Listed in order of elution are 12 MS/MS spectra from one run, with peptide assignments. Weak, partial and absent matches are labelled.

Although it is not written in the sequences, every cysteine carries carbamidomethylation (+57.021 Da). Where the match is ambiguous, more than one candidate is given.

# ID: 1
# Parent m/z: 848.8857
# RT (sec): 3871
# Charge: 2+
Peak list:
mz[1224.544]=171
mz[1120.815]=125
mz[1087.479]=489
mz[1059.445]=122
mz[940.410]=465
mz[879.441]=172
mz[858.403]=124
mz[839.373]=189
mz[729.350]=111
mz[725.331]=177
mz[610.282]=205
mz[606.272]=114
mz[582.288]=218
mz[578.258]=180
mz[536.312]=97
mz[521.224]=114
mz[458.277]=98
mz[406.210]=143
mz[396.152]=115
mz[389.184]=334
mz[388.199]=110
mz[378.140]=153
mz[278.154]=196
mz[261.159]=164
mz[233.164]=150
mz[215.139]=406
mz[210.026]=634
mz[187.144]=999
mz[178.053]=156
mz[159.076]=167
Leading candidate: TIEEHFTNFGN[Deamidated]QMK (confidence 0.98)
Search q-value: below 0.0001 | Protein match: Apolipoprotein C-I (apoc1, A0A1S3N6L4) | Neutral mass: 1695.757 Da | Order not fixed by the main ion series: T1-I2, G10-N11, M13-K14
Peak labels:
a2	187.144
y9	1087.479
y8	940.410
b2	215.139
y3-NH3	389.184
a5	582.288
b5	610.282
y2	278.154
y7	839.373
y5	578.258
y6	725.331
y10	1224.544
int(EEH-H2O)	378.140
y3	406.210
b7	858.403
int(EEH)	396.152
y3-H2O	388.199

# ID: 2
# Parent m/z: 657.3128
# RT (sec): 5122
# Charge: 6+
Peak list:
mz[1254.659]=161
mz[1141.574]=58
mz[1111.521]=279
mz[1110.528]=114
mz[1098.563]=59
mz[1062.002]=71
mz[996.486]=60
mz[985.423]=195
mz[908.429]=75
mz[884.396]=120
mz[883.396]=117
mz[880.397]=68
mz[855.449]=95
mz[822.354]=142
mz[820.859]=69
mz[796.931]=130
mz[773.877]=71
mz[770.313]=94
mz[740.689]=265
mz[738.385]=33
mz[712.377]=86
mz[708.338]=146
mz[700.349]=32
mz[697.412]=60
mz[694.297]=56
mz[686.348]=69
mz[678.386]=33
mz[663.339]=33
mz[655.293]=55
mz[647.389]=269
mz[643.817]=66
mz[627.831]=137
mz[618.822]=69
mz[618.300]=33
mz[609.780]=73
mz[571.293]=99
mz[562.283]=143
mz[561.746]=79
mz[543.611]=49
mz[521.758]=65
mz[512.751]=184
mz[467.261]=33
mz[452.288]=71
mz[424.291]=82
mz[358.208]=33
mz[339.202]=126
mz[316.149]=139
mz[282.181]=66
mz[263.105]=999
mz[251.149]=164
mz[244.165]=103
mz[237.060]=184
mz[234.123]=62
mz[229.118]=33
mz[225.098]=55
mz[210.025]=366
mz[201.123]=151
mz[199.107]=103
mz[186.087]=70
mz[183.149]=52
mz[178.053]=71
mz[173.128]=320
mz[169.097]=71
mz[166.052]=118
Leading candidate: ANSQDMETFKTEVHVPPGSKIEFELHYQEMMQR isolated at M+2 (confidence 0.85)
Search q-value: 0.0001 | Neutral mass: 3937.833 Da (M+2 peak) | Order not fixed by the main ion series: A1-N2, S3-V15, P17-I21, E22-L25, E29-R33
Peak labels:
y18 3+	740.689
y7	985.423
y17 3+	708.338
y6	822.354
y18 2+	1110.528
y8 2+	561.746
y9-NH3 2+	609.780
y17 2+	1062.002
b2	186.087
y12 2+	820.859
y5	694.297

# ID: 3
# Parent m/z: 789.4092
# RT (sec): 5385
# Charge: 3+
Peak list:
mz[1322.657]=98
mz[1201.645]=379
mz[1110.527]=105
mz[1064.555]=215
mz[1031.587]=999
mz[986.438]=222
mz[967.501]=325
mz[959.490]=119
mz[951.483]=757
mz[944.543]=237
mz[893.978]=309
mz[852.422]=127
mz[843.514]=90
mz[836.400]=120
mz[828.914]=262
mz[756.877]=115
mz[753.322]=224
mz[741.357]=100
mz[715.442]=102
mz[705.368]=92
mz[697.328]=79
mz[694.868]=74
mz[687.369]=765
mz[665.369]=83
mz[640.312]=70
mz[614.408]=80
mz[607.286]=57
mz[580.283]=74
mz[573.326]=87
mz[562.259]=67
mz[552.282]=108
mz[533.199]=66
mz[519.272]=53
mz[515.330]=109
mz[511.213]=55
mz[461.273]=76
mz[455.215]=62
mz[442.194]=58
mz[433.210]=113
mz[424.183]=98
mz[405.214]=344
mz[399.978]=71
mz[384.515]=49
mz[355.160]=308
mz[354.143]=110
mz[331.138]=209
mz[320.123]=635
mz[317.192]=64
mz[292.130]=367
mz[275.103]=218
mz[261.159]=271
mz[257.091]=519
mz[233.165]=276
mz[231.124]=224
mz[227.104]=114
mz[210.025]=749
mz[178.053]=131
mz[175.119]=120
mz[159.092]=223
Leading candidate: N[Deamidated]GFLFIQTDKHIYTPEQSVK (confidence 0.85)
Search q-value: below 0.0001 | Protein match: Complement C5 isoform X1 (c5, A0A1S3PRG9) | Neutral mass: 2365.206 Da | Order not fixed by the main ion series: N1-F3, I6-D9, Y13-T14, P15-E16, Q17-K20
Peak labels:
y6	687.369
y8	951.483
b3	320.123
y10	1201.645
a3	292.130
a4	405.214
y16 2+	967.501
y15 2+	893.978
int(PEQ)	355.160
y14-NH3 2+	828.914
y9	1064.555
b4	433.210
a5	552.282
y11 2+	665.369
y4	461.273
b5	580.283
b5-H2O	562.259
int(PEQS)	442.194

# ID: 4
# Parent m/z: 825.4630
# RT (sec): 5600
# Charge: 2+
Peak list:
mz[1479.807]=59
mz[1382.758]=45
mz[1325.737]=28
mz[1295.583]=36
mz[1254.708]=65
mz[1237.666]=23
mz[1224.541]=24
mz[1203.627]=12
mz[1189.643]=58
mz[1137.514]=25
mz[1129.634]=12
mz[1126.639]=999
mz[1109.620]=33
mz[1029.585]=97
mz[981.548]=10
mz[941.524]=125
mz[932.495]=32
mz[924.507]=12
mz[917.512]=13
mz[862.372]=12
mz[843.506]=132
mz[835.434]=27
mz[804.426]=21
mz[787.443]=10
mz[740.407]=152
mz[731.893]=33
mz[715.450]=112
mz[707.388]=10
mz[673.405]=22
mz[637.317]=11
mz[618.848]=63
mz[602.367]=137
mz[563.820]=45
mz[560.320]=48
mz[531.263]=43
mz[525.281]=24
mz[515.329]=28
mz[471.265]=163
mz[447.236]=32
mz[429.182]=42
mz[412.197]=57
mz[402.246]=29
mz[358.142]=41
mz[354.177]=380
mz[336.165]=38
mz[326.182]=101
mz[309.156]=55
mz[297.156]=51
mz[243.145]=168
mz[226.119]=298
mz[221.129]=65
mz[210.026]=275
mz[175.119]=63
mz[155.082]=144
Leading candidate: AVPGAQPWQLSLQVR (confidence 0.99)
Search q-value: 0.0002 | Protein match: trypsin (habp2, A0A1S3N3C0) | Neutral mass: 1648.911 Da | Order not fixed by the main ion series: A1-V2, Q13-V14
Peak labels:
y9	1126.639
int(PGAQ)	354.177
int(QP)	226.119
y13 2+	740.407
int(PG)	155.082
y5	602.367
y7	843.506
y6	715.450
y8	1029.585
y10	1254.708
y10-H2O 2+	618.848
y1	175.119
y13	1479.807
int(QPW)	412.197
int(AQP)	297.156
y9 2+	563.820
y12	1382.758
y13-NH3 2+	731.893
y9-NH3	1109.620
y3	402.246
y11	1325.737
y4	515.329
int(PWQL)	525.281
y10-NH3	1237.666

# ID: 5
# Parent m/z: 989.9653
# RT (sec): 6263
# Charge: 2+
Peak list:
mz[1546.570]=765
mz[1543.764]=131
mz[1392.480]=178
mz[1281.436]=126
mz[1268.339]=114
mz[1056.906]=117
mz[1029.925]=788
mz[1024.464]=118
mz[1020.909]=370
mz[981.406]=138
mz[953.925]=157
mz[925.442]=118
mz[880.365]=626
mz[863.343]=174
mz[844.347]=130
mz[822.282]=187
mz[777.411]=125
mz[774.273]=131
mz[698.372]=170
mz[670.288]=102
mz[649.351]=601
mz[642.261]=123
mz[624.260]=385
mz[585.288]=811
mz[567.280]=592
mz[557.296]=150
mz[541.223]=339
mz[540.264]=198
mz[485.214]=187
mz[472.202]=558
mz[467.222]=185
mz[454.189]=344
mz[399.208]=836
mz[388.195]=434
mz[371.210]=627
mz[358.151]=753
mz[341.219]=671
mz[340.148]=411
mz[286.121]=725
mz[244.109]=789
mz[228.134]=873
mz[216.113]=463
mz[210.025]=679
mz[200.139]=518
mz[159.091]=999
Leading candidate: EDINLIVSNTPEAENTGY (confidence 0.90)
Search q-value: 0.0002 | Protein match: Alpha-2-macroglobulin isoform X1 (LOC106612536, A0ABM3FAW8) | Neutral mass: 1977.916 Da | Order not fixed by the main ion series: E1-N4, V7-N9, P11-E14, T16-Y18
Peak labels:
b5	585.288
int(INL)	341.219
y8	880.365
b5-H2O	567.280
b4	472.202
y3	340.148
y4	454.189
int(PEAEN)	541.223
y8-NH3	863.343
b6	698.372
y9	981.406

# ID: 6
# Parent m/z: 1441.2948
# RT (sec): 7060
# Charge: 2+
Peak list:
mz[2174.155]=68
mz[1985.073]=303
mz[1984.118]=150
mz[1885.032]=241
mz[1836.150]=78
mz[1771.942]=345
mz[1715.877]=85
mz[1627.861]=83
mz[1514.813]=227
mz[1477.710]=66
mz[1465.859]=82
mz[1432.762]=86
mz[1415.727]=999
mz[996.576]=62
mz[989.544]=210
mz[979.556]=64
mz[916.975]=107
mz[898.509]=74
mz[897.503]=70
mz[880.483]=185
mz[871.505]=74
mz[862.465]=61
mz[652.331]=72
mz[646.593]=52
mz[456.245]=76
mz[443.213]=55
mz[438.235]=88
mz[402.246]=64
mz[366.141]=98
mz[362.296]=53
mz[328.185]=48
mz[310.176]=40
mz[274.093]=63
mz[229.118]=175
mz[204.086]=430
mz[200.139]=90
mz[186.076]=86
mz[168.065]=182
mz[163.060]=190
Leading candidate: QVVEVDKVVLGSLVPNSQPETFINIR isolated at M+1 (confidence 0.90)
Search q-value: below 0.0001 | Protein match: Venom factor isoform X1 (LOC106592053, A0ABM3DZ83) | Neutral mass: 2880.575 Da (M+1 peak) | Order not fixed by the main ion series: Q1-E4, V5-V8, G11-S12, P15-Q18, P19-I23, N24-R26
Peak labels:
y12	1415.727
y16	1771.942
y17	1885.032
y13	1514.813
y8	989.544
b8-NH3	880.483
int(VE)	229.118
y18	1984.118
a2	200.139
b4-H2O	438.235
y14	1627.861
b14	1465.859
b4	456.245
b8 isotope	898.509
b6-H2O	652.331
b8	897.503
b9-NH3	979.556
y3	402.246
b9	996.576
int(VEVD)	443.213
int(VVE)	328.185
b3-NH3	310.176

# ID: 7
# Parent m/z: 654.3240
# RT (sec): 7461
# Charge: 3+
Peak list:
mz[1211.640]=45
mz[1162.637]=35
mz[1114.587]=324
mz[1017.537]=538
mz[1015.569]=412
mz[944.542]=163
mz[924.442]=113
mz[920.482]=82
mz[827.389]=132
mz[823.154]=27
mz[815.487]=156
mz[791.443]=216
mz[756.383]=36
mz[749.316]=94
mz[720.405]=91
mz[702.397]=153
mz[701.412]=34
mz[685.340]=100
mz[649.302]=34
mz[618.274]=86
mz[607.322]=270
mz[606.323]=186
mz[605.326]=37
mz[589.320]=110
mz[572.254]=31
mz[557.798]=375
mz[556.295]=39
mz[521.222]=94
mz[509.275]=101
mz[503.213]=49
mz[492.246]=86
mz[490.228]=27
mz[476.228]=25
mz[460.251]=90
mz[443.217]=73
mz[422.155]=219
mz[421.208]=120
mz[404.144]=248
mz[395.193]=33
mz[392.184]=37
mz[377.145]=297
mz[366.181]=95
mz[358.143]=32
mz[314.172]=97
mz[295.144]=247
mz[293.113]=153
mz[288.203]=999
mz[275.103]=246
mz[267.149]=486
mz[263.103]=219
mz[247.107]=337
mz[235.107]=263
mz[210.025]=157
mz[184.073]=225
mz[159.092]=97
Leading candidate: EYEVPMPPPEAIFGDLR isolated at M+1 (confidence 0.99)
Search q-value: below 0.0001 | Protein match: Apolipoprotein B-100 (apoba, A0A1S3SQ44) | Neutral mass: 1959.950 Da (M+1 peak) | Order not fixed by the main ion series: E1-Y2, G14-D15, L16-R17
Peak labels:
y2	288.203
y9	1017.537
y10 2+	557.798
y10	1114.587
y5	607.322
b3-H2O	404.144
b2-H2O	275.103
b3	422.155
y7	791.443
y11 2+	606.323
y6-H2O	702.397
b2	293.113
int(PPPE)	421.208
y9 2+	509.275
int(EAI)	314.172
b4	521.222
b6	749.316
y6	720.405
y4	460.251
int(PPPEA)	492.246
b5	618.274
y8	920.482
b4-H2O	503.213
y11	1211.640
int(YEV)	392.184
int(PPPEAI)	605.326
int(PMPPPE)	649.302
int(PPEA)	395.193

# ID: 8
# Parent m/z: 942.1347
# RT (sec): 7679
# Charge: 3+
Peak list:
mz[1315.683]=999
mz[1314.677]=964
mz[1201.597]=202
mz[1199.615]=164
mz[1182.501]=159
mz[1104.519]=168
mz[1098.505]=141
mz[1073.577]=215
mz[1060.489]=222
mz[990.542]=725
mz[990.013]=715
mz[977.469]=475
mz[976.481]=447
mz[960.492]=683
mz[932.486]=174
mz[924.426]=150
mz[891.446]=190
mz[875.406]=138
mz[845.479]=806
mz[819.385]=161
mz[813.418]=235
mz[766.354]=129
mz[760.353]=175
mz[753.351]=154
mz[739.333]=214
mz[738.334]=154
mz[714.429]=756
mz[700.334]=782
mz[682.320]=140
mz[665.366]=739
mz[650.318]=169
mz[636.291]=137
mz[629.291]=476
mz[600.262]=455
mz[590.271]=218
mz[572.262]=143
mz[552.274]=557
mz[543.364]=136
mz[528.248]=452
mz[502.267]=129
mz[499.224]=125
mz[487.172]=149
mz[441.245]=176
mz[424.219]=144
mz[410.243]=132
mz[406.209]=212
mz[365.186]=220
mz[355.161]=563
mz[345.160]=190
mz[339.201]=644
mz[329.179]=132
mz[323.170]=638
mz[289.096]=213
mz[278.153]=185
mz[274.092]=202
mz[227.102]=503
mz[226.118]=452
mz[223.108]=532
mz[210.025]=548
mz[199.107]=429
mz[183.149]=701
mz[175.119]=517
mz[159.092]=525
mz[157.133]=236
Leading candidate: ALCSWPEPPQTQLPIQYIATYSMK isolated at M+2 (confidence 0.90)
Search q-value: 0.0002 | Protein match: Interleukin-27 subunit beta (ebi3, A0A1S3MRX5) | Neutral mass: 2823.382 Da (M+2 peak) | Order not fixed by the main ion series: A1-C3, S4-E7, P8-L13, P14-Q16, M23-K24
Peak labels:
y11 isotope	1315.683
y11	1314.677
y6	700.334
int(PPQTQL)	665.366
y17 2+	990.013
int(QLP)	339.201
int(PPQ)	323.170
int(PPQTQ)	552.274
imm(W)	159.092
y5	629.291
b5-H2O	600.262
y4	528.248
y8	976.481
a2	157.133
y7	813.418
y3	365.186
b3	345.160
y2	278.153
y16-H2O 2+	932.486
int(PEPPQT)	650.318
y10-H2O	1199.615
int(PPQT)	424.219
y6-H2O	682.320
int(PIQY)	502.267

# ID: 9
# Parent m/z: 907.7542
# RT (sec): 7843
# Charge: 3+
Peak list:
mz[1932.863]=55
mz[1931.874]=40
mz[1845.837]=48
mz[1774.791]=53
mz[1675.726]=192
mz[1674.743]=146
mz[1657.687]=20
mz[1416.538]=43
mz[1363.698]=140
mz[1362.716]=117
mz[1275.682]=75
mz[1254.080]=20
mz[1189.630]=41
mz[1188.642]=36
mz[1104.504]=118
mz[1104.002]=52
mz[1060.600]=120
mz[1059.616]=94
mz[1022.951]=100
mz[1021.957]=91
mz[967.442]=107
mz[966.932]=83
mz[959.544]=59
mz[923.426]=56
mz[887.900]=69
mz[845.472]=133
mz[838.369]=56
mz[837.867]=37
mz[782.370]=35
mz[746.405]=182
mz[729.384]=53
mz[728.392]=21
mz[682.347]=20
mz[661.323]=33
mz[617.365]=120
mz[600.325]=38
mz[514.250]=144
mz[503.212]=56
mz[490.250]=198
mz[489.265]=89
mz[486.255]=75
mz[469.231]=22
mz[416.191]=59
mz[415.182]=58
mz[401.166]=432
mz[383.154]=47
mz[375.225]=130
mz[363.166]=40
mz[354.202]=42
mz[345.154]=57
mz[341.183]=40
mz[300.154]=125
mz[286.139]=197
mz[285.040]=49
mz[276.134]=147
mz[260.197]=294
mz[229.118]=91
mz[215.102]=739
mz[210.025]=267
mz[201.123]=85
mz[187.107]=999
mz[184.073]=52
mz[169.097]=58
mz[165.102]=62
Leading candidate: EVGESHFEWESHHYHGNGSRPLK isolated at M+2 (confidence 0.45)
Neutral mass: 2720.241 Da (M+2 peak)
Peak labels:
y2	260.197
b3	286.139
b2	229.118
a2	201.123
b4	415.182

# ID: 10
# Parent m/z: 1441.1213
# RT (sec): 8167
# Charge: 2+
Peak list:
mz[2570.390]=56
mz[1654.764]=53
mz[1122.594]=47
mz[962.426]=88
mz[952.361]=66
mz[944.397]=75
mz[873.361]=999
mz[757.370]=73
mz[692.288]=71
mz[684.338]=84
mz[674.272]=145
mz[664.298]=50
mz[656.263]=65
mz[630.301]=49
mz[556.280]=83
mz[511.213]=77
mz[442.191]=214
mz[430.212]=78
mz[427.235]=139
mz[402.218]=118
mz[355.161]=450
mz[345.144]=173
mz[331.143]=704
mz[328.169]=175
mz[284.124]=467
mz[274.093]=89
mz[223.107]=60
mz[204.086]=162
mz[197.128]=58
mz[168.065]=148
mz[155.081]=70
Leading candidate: CGLVPVMVEQYDADLCSAPGEASSYY (confidence 0.60)
Neutral mass: 2880.228 Da
Peak labels:
y8	873.361
b3	331.143
int(PGE)	284.124
int(APGE)	355.161
int(PGEAS)	442.191
int(PVM)	328.169
y2	345.144
int(VPVM)	427.235
a4	402.218
int(PVMVEQ)	684.338
int(PVMVE)	556.280
b4	430.212
y9	944.397
b7	757.370
int(PG)	155.081
int(VP)	197.128

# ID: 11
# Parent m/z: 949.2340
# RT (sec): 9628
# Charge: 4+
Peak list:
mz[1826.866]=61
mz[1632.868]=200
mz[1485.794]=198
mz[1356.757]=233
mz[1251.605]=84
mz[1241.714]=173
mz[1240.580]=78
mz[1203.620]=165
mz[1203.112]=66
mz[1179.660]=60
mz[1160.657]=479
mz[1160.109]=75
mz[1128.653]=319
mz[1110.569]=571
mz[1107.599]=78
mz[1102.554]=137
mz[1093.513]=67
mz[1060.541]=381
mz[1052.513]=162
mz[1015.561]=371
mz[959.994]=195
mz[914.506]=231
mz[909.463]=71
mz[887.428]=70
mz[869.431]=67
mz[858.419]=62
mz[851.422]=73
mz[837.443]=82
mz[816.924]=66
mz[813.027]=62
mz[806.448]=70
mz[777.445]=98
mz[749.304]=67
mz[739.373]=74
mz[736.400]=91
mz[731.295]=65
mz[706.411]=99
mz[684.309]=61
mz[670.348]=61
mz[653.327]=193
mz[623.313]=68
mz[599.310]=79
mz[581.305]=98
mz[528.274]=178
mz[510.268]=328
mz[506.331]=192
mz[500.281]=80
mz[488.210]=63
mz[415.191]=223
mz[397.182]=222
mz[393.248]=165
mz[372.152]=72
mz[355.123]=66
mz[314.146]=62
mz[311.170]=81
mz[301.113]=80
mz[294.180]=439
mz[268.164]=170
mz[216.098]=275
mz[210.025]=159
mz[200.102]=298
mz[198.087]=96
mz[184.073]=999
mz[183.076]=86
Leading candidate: AQNTIAASFANGELSVVSNTNAFEDILTHAAELVFK isolated at M+1 (confidence 0.80); else AQNTIAASFAN[Deamidated]GELSVVSNTNAFEDILTHAAELVFK (confidence 0.15)
A deamidated peptide is hard to tell from a heavier isotope of the unmodified one.
Protein match: Apolipoprotein B-100 isoform X1 (apobb.1, A0A1S3M8X5) | Neutral mass: 3792.907 Da (M+1 peak)
Peak labels for the leading candidate:
y2	294.180
y19 2+	1060.541
y9	1015.561
b5-H2O	510.268
y10	1128.653
b2	200.102
int(NT)	216.098
y12	1356.757
y8	914.506
b4	415.191
b4-H2O	397.182
y14	1632.868
y13	1485.794
y17 2+	959.994
b7-NH3	653.327
y4	506.331
b5	528.274
y11	1241.714
y22 2+ isotope	1203.620
y3	393.248
y6	706.411
b6-H2O	581.305
y7	777.445
int(NT-H2O)	198.087
b2-NH3	183.076
int(NGE)	301.113
a5	500.281
b6	599.310
b8-H2O	739.373
int(ANGE)	372.152
y16 2+	909.463
b9-NH3	887.428
y14 2+	816.924
y22 2+	1203.112
b3	314.146
b7	670.348

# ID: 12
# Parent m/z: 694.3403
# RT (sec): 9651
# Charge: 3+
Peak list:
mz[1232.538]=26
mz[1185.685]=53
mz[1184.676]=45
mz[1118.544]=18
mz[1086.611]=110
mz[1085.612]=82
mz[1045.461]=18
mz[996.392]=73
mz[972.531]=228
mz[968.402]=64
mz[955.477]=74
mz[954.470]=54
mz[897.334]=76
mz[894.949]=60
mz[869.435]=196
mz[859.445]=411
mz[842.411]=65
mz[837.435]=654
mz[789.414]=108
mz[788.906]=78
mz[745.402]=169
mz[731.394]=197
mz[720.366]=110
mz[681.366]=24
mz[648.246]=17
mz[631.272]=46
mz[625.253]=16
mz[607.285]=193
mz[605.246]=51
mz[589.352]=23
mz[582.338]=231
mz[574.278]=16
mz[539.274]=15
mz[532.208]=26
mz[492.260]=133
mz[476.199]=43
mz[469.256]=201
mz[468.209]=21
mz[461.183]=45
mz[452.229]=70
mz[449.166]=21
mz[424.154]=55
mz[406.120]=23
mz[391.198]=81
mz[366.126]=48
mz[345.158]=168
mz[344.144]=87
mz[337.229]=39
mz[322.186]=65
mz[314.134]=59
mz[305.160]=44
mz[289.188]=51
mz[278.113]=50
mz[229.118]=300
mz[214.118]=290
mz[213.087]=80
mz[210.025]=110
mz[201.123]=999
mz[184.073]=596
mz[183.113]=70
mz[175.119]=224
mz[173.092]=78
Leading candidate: DLDPDTAM[Oxidation]VLINYIFFR, carrying a sodium ion in place of a proton (+21.982 Da) at an undetermined site (confidence 0.90)
Protein match: Alpha-1-antitrypsin homolog (LOC106608112, A0A1S3SAE4) | Neutral mass: 2079.999 Da
Peak labels:
a2	201.123
y14-CH4SO 2+	837.435
y6	859.445
b2	229.118
y4	582.338
y7	972.531
y1	175.119
y3	469.256
y14 2+	869.435
y5	745.402
y8 isotope	1086.611
b3	344.144
y8	1085.612
int(INY)	391.198
int(DP)	213.087
int(TA)	173.092
b9	996.392
y3-NH3	452.229
y2	322.186
y6-NH3	842.411
a9	968.402
y9 isotope	1185.685
int(NY)	278.113
y9	1184.676
y2-NH3	305.160

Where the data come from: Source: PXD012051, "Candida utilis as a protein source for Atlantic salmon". In terms of species, the sample is from Salmo salar. Sample conditions: material: blood plasma. enzyme=trypsin. The instrument was Q Exactive.